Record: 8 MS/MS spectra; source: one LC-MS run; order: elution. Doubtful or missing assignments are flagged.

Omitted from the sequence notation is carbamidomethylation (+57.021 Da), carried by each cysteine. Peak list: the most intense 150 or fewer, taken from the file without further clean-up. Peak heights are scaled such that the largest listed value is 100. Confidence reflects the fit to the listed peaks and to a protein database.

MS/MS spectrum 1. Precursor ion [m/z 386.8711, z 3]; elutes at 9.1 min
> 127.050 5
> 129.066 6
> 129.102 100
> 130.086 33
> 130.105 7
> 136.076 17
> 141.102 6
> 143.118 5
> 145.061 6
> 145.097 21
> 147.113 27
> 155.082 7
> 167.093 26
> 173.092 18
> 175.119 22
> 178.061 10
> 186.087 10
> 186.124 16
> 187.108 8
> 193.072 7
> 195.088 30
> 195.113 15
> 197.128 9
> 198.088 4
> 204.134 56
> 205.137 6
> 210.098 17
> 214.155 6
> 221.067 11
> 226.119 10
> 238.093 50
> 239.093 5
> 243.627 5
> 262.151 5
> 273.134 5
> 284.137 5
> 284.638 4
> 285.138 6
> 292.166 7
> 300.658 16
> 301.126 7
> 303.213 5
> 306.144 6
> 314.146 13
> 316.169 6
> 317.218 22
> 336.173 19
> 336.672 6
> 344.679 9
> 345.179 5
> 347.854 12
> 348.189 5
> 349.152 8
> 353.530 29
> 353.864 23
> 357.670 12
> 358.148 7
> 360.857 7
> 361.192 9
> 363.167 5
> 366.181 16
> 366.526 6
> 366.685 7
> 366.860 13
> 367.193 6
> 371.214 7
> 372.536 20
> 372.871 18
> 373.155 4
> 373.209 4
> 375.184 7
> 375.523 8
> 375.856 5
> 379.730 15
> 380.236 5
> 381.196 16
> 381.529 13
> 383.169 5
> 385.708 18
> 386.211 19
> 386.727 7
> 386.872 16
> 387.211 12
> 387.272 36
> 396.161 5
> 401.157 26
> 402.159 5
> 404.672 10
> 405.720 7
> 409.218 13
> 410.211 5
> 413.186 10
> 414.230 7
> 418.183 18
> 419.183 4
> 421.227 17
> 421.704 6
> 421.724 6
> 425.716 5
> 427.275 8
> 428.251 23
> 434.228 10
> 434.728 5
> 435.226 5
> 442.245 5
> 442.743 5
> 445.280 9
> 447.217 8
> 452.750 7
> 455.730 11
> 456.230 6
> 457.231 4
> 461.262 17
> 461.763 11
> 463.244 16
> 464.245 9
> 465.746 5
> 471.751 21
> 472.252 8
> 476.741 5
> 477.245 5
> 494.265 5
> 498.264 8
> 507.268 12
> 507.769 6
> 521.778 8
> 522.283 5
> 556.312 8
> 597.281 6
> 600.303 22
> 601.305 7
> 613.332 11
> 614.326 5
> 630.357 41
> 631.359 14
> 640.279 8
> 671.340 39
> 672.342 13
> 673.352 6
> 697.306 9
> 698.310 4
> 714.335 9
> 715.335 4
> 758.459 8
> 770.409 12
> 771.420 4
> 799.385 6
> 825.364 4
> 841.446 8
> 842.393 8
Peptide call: (carb)-GHYKGQQIGK (highly likely, 85%)
Formula: C50H79N17O15; Calculated monoisotopic mass: 1157.5942 Da; Intensity explained: 42%; Backbone bonds with an ion: 8 of 9
Peaks accounted for: 147.113 y1, 204.134 y2, 317.218 y3, 445.280 y4, 630.357 y6, 758.459 y7, 379.730 y7++, 461.262 y8++, 353.530 y9+++, 238.093 b2, 401.157 b3, 714.335 b6, 357.670 b6++, 842.393 b7, 421.704 b7++, 129.102 y1-H2O, 130.086 y1-NH3, 186.124 y2-H2O, 187.108 y2-NH3, 428.251 y4-NH3, 556.312 y5-NH3, 613.332 y6-NH3, 371.214 y7-NH3++, 452.750 y8-NH3++, 697.306 b6-NH3, 349.152 b6-NH3++, 825.364 b7-NH3, 413.186 b7-NH3++, 210.098 a2, 381.196 prec-NH3+++, 386.872 prec+++, 314.146 internal-GQQ, 477.245 internal-YKGQ, 136.076 imm Y, 130.105 y1-H2O iso1, 205.137 y2 iso1, 353.864 y9+++ iso1, 381.529 prec-NH3+++ iso1, 402.159 b3 iso1, 461.763 y8++ iso1, 631.359 y6 iso1, 698.310 b6-NH3 iso1, 715.335 b6 iso1

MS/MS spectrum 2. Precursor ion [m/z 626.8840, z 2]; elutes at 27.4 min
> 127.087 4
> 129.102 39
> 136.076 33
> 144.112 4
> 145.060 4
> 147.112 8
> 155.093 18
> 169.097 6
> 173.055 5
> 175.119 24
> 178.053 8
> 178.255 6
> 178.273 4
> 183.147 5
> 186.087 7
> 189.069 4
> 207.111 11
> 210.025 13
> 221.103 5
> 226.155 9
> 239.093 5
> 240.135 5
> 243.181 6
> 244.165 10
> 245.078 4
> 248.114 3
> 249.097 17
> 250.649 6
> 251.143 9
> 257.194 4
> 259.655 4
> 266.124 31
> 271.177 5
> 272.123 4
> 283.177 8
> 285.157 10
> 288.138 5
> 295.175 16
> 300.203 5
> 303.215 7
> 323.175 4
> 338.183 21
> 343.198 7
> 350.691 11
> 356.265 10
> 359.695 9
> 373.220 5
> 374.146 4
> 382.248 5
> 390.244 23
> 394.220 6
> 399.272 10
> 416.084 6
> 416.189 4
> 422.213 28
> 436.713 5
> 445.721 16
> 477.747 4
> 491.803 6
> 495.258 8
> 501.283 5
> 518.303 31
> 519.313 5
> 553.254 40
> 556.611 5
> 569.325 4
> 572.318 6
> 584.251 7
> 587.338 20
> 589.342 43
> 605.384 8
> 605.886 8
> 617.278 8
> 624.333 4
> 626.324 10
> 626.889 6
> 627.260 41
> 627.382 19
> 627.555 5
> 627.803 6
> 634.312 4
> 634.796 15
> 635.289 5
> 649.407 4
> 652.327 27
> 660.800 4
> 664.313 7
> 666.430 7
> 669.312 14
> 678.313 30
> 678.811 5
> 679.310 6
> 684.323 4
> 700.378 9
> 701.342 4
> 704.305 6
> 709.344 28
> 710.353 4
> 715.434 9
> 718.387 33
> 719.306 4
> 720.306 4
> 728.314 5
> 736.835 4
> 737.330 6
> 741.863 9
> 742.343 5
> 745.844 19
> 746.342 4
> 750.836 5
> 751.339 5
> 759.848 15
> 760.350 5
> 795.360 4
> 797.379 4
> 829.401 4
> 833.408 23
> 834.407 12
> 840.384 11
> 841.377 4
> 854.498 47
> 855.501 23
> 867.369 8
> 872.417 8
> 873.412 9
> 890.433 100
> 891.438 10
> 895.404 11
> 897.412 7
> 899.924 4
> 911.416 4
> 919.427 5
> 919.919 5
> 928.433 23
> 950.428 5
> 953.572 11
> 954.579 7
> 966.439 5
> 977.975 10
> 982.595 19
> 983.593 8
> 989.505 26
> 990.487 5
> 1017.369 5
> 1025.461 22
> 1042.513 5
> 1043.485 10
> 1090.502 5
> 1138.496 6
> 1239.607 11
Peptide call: K(carb)KVPAVPETLK (less likely, 35%); KK(carb)VPAVPETLK (less likely, 5%)
The fragments leave the site open.
Peaks accounted for (first sequence): 147.112 y1, 587.338 y5, 854.498 y8, 953.572 y9, 300.203 b2, 399.272 b3, 666.430 b6, 382.248 b7++, 129.102 y1-H2O, 569.325 y5-H2O, 283.177 b2-NH3, 649.407 b6-NH3, 144.112 a1, 626.889 prec++, 855.501 y8 iso1, 954.579 y9 iso1

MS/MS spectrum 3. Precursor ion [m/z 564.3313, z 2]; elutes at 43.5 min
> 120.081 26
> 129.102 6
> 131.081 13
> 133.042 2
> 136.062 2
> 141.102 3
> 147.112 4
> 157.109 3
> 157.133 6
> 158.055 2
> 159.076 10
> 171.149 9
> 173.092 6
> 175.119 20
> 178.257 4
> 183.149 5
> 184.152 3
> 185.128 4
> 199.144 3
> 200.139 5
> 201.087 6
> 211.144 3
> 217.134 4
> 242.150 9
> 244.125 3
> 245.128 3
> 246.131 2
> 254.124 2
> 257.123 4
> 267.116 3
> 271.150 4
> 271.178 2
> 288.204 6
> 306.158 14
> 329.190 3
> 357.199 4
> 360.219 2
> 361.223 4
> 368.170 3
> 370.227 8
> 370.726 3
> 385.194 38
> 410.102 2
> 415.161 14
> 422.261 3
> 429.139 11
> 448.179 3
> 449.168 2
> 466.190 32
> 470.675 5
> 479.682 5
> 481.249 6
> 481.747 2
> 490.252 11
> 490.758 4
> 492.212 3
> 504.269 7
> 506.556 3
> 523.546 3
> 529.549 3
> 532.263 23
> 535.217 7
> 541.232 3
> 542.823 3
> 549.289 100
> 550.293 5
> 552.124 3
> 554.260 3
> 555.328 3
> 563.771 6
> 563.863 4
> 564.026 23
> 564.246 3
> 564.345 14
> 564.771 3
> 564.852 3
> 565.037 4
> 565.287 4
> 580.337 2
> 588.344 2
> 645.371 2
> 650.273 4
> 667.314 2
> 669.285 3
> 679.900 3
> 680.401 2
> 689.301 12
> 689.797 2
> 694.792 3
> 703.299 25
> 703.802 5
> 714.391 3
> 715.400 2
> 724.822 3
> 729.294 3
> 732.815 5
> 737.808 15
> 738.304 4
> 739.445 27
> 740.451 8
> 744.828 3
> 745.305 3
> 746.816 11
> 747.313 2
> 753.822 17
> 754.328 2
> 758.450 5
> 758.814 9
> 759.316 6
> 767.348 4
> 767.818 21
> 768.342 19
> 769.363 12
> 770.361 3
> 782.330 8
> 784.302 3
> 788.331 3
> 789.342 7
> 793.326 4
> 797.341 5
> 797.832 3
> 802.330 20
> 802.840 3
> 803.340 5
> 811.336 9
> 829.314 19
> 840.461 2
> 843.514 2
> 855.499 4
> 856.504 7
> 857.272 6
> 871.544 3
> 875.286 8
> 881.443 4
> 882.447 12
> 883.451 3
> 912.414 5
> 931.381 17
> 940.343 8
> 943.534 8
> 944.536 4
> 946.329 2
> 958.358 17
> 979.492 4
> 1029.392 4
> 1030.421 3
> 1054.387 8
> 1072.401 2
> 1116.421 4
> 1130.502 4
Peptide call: no reliable match

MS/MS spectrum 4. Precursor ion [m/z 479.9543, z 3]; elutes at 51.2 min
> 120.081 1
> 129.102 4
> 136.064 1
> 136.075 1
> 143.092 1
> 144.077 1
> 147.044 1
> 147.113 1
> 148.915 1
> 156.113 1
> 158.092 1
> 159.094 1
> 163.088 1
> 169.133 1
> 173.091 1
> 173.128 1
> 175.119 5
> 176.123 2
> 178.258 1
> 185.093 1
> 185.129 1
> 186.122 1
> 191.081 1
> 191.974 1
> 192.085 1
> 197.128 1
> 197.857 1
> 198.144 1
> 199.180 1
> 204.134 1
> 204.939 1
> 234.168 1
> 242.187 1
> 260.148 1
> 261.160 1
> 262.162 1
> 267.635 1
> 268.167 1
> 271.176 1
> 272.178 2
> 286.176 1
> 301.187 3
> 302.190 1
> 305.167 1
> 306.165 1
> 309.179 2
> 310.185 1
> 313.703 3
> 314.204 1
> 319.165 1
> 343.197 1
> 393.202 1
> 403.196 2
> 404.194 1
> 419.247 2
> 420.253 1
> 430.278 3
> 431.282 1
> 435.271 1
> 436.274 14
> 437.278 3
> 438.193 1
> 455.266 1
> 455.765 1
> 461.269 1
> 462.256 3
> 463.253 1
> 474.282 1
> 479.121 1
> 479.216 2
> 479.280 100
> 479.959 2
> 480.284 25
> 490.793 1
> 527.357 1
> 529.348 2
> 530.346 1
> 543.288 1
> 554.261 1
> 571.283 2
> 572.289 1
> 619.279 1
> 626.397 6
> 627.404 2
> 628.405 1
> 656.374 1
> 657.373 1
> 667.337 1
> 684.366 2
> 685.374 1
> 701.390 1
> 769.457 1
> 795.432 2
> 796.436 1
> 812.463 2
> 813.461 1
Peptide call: (carb)-LREELKPVALAR (highly likely, 85%)
Formula: C63H112N20O18; Calculated monoisotopic mass: 1436.8463 Da; Intensity explained: 20%; Backbone bonds with an ion: 6 of 11
Peaks accounted for: 175.119 y1, 430.278 y4, 529.348 y5, 626.397 y6, 313.703 y6++, 571.283 b4, 684.366 b5, 812.463 b6, 455.266 b7++, 158.092 y1-NH3, 554.261 b4-NH3, 667.337 b5-NH3, 795.432 b6-NH3, 129.102 a1, 543.288 a4, 656.374 a5, 474.282 prec-NH3+++, 479.959 prec+++, 268.167 internal-PVA, 176.123 y1 iso1, 314.204 y6++ iso1, 431.282 y4 iso1, 455.765 b7++ iso1, 572.289 b4 iso1, 627.404 y6 iso1, 628.405 y6 iso2, 657.373 a5 iso1, 685.374 b5 iso1, 796.436 b6-NH3 iso1, 813.461 b6 iso1

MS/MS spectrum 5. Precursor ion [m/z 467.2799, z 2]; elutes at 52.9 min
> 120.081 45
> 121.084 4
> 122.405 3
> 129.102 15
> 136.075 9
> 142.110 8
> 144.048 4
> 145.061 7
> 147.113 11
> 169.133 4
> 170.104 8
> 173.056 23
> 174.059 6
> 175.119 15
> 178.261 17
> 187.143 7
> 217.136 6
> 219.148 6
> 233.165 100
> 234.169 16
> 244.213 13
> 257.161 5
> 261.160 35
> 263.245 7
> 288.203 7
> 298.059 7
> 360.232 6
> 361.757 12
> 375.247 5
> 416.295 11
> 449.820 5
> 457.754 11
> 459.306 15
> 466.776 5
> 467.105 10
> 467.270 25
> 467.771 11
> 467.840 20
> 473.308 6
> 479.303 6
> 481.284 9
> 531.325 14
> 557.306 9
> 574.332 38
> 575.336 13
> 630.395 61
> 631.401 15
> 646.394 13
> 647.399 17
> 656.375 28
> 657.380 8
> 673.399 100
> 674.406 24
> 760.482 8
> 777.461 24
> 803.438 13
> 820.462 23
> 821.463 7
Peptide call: LFVDK(carb)IR (highly likely, 90%)
Formula: C43H72N12O11; Calculated monoisotopic mass: 932.5444 Da; Intensity explained: 53%; Backbone bonds with an ion: 6 of 6
Peaks accounted for: 175.119 y1, 288.203 y2, 459.306 y3, 574.332 y4, 673.399 y5, 820.462 y6, 261.160 b2, 360.232 b3, 557.306 y4-NH3, 656.375 y5-NH3, 803.438 y6-NH3, 233.165 a2, 120.081 imm F, 121.084 imm F iso1, 234.169 a2 iso1, 575.336 y4 iso1, 657.380 y5-NH3 iso1, 674.406 y5 iso1, 821.463 y6 iso1

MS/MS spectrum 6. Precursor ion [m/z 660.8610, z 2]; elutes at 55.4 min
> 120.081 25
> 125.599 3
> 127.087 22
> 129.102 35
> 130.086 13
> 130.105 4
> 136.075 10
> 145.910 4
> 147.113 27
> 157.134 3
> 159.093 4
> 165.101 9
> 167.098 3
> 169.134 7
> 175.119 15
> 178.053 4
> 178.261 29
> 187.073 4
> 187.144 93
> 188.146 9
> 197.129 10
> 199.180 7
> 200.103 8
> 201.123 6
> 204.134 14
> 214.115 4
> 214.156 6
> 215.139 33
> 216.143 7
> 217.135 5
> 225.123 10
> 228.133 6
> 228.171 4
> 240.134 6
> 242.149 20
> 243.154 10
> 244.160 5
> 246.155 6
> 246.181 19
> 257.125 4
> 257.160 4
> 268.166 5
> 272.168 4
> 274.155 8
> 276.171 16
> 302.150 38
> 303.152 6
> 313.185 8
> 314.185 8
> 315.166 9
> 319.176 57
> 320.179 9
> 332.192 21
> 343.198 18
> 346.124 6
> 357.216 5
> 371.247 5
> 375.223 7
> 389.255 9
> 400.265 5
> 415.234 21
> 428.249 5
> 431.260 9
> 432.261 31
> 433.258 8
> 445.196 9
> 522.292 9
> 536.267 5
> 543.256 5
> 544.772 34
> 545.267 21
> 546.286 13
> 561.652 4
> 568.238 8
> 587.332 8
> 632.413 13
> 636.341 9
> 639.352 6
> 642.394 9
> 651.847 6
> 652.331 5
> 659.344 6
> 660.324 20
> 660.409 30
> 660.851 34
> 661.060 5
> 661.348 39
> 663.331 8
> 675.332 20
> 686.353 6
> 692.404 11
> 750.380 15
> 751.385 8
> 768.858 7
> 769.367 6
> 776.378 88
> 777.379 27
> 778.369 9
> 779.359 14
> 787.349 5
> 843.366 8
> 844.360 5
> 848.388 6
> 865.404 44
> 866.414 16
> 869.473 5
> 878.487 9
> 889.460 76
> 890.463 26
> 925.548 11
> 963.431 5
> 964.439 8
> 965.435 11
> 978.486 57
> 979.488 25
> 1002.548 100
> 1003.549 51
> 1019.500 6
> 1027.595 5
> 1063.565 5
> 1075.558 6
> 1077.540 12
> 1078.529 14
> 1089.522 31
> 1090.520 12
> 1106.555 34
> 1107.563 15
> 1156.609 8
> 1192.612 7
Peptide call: FK(carb)LITEDVQGK (more likely than not, 80%); (carb)-FKLITEDVQGK (less likely, 5%)
The fragments leave the site open.
Peaks accounted for (first sequence): 147.113 y1, 204.134 y2, 332.192 y3, 431.260 y4, 546.286 y5, 675.332 y6, 776.378 y7, 889.460 y8, 1002.548 y9, 587.332 y10++, 319.176 b2, 432.261 b3, 129.102 y1-H2O, 130.086 y1-NH3, 314.185 y3-H2O, 315.166 y3-NH3, 302.150 b2-NH3, 415.234 b3-NH3, 1156.609 b10-H2O, 346.124 internal-TED, 120.081 imm F, 130.105 y1-H2O iso1, 303.152 b2-NH3 iso1, 320.179 b2 iso1, 777.379 y7 iso1, 890.463 y8 iso1, 1003.549 y9 iso1

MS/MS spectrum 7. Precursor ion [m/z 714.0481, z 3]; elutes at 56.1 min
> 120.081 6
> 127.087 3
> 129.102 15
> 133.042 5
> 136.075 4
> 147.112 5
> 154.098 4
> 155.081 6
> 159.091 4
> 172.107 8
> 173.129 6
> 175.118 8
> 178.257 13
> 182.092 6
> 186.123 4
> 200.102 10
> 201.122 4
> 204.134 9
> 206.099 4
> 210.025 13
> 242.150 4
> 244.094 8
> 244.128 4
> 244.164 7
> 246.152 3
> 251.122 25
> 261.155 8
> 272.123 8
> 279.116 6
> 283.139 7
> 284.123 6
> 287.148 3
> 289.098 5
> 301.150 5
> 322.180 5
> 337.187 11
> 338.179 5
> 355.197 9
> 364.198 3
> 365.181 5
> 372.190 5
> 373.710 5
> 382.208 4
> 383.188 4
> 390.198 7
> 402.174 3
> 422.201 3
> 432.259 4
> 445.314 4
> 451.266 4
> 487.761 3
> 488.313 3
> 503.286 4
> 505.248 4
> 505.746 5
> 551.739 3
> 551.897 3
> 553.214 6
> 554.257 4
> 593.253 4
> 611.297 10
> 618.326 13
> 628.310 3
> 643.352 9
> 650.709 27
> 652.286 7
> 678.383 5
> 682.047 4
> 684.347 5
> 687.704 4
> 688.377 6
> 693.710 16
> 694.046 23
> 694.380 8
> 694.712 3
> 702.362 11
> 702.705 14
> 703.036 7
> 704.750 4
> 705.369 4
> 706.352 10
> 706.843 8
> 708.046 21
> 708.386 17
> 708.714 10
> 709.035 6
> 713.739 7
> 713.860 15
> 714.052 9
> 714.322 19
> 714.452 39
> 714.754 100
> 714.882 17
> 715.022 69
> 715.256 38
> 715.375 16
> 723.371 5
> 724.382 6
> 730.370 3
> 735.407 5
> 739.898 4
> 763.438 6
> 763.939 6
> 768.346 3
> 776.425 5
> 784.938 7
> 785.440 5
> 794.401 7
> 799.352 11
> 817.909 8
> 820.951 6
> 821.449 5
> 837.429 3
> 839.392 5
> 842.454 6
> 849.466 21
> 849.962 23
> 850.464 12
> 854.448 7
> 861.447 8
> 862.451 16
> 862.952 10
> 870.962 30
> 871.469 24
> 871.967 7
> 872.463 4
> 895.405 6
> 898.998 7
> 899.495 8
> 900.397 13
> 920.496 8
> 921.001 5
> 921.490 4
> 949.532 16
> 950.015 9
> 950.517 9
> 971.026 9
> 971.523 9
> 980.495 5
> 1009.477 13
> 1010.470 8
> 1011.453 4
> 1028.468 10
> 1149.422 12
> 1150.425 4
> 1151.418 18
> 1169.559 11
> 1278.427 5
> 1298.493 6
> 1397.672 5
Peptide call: none found

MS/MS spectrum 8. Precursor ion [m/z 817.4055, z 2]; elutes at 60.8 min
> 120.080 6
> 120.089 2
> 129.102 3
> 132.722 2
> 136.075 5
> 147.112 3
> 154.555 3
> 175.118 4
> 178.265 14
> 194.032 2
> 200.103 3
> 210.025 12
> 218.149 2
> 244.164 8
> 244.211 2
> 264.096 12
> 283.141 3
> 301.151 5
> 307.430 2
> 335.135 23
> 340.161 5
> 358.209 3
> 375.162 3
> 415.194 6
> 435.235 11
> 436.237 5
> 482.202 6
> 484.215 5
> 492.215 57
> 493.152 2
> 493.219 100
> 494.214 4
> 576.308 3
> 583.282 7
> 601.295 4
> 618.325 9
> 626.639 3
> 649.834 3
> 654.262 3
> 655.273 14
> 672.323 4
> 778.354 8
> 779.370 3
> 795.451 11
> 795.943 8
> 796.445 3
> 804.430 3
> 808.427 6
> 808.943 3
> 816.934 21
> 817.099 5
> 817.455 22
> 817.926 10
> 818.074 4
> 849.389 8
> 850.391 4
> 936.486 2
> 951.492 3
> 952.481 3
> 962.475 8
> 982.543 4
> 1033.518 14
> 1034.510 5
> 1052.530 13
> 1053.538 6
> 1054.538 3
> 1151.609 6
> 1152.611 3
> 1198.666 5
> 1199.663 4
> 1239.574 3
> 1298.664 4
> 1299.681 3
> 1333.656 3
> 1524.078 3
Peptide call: (carb)-GVTGGSVAIACPYNPK (highly likely, 90%)
Formula: C70H112N20O23S; Calculated monoisotopic mass: 1632.7930 Da; Intensity explained: 20%; Backbone bonds with an ion: 11 of 15
Peaks accounted for: 147.112 y1, 244.164 y2, 358.209 y3, 618.325 y5, 778.354 y6, 849.389 y7, 962.475 y8, 1033.518 y9, 1333.656 y13, 200.103 b2, 301.151 b3, 415.194 b5, 601.295 b7, 672.323 b8, 129.102 y1-H2O, 283.141 b3-H2O, 340.161 b4-H2O, 484.215 b6-H2O, 583.282 b7-H2O, 136.075 imm Y, 850.391 y7 iso1

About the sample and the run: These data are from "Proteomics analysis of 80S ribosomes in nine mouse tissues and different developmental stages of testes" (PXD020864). Species: Mus musculus. Experimental condition: material: liver; time: adult; extract: 80S ribosome (monosome) proteins. Protein cleavage by trypsin. Mass spectrometer: Orbitrap Fusion Lumos. Fragmentation method: HCD.